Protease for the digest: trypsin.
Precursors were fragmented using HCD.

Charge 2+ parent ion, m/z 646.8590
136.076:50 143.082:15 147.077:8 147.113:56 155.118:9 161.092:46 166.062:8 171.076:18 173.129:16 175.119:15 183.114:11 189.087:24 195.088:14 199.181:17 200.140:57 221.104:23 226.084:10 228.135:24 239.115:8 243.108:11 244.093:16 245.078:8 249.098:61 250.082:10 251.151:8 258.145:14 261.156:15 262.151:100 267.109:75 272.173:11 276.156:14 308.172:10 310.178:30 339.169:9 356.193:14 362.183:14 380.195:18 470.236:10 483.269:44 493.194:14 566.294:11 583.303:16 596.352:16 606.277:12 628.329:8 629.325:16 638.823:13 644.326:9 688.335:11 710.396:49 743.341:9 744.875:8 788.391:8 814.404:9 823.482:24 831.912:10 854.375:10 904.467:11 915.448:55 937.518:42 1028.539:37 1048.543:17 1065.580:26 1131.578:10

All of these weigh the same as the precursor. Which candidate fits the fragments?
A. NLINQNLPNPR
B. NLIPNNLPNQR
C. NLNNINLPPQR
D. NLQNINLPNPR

The answer is D. Matched ions (b and y): 7 for A, 3 for B, 3 for C and 11 for D.

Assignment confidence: almost certain
Annotated peaks: 175.119 [y(1)]; 200.140 [a(2)]; 228.135 [b(2)]; 272.173 [y(2)]; 339.169 [b(3)-17]; 356.193 [b(3)]; 470.236 [b(4)]; 483.269 [y(4)]; 566.294 [b(5)-17]; 596.352 [y(5)]; 710.396 [y(6)]; 823.482 [y(7)]; 937.518 [y(8)]; 1065.580 [y(9)]